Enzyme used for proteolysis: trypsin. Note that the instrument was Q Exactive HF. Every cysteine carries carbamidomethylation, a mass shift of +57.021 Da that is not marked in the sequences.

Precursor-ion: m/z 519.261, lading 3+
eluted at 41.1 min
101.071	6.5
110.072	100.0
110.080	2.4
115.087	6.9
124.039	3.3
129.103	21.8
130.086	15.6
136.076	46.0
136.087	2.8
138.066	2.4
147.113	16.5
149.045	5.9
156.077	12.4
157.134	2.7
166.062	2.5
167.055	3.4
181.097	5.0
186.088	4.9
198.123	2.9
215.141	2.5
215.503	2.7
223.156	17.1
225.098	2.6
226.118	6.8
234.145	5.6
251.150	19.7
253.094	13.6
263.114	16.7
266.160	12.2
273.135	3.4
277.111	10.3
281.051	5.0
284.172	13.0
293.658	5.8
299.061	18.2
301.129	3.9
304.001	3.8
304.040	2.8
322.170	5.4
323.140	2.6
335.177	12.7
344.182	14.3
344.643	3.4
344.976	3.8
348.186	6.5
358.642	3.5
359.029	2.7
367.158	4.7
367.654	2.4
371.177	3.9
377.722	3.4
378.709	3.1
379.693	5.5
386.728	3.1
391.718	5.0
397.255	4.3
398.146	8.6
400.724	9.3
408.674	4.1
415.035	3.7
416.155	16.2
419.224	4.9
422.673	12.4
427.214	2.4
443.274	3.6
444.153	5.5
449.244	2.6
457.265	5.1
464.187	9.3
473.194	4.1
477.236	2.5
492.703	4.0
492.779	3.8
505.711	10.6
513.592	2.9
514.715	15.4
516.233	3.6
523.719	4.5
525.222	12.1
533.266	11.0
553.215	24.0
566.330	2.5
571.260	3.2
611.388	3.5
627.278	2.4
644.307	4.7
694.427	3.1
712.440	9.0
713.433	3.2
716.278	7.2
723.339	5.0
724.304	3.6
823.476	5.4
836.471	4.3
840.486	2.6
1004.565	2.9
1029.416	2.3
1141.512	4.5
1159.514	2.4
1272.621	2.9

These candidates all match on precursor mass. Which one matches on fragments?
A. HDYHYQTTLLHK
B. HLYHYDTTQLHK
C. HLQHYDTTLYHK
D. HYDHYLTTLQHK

Choice A (HDYHYQTTLLHK). Matched b and y ions by option: 16 for A, 7 for B, 4 for C and 11 for D.

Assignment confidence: 0.99
Peaks accounted for: 147.113 is y1, 284.172 is y2, 397.255 is y3, 611.388 is y5, 712.440 is y6, 840.486 is y7, 253.094 is b2, 416.155 is b3, 553.215 is b4, 277.111 is b4++, 716.278 is b5, 358.642 is b5++, 422.673 is b6++, 473.194 is b7++, 523.719 is b8++, 1159.514 is b9, 129.103 is y1-H2O, 130.086 is y1-NH3, 266.160 is y2-H2O, 694.427 is y6-H2O, 398.146 is b3-H2O, 464.187 is b7-H2O++, 514.715 is b8-H2O++, 1141.512 is b9-H2O, 571.260 is b9-H2O++, 225.098 is a2, 525.222 is a4, 215.141 is int(TL), 223.156 is int(LH-CO), 251.150 is int(LH), 273.135 is int(YH-CO), 301.129 is int(YH), 101.071 is Imm-Q, 110.072 is Imm-H, 136.076 is Imm-Y